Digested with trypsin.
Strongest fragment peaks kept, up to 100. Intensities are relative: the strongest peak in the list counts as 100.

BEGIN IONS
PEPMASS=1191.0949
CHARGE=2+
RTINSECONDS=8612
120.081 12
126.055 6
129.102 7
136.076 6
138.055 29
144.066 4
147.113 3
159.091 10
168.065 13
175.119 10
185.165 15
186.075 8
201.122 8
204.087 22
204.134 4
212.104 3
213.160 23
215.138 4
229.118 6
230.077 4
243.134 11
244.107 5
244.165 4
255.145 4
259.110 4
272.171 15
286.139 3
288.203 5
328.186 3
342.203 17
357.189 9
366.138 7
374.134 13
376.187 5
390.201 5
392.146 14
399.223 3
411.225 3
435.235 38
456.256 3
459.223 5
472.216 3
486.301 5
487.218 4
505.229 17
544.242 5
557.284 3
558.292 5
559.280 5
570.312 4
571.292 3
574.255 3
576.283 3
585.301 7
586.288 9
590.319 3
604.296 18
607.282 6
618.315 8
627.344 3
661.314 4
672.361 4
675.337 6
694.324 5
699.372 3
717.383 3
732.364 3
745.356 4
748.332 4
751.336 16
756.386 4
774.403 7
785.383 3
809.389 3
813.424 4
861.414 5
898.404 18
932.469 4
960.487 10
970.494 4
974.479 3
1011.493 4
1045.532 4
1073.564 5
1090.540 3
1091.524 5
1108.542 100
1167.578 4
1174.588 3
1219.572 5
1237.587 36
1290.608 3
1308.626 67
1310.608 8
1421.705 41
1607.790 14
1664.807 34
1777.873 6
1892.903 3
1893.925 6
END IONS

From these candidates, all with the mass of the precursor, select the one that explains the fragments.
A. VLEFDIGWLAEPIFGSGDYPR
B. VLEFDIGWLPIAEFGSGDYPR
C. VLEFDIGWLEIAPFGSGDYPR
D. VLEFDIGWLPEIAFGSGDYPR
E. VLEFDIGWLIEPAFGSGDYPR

It's A: VLEFDIGWLAEPIFGSGDYPR. Matched b and y ions stand at 23 for A, 20 for B, 20 for C, 20 for D and 20 for E.

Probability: 99%
Peaks accounted for: Imm-F at 120.081, Imm-Y at 136.076, Imm-W at 159.091, y1 at 175.119, a2 at 185.165, int. DI-CO at 201.122, b2 at 213.160, int. LE-CO at 215.138, int. DI at 229.118, int. LE at 243.134, int. GW at 244.107, y2-NH3 at 255.145, y2 at 272.171, int. DIG at 286.139, b3 at 342.203, int. EFD-H2O at 374.134, int. FDI at 376.187, int. LEF at 390.201, int. EFD at 392.146, int. LAEP at 411.225, y3 at 435.235, int. DIGW at 472.216, int. LEFD at 505.229, b5-H2O at 586.288, b5 at 604.296, y5 at 607.282, y6 at 694.324, b6-H2O at 699.372, b6 at 717.383, y7 at 751.336, b7-H2O at 756.386, b7 at 774.403, y8 at 898.404, b8 at 960.487, y9 at 1011.493, b9 at 1073.564, y10-H2O at 1090.540, y10-NH3 at 1091.524, y10 at 1108.542, y11-H2O at 1219.572, y11 at 1237.587, y12-H2O at 1290.608, y12 at 1308.626, y13 at 1421.705, y14 at 1607.790, y15 at 1664.807, y16 at 1777.873, y17 at 1892.903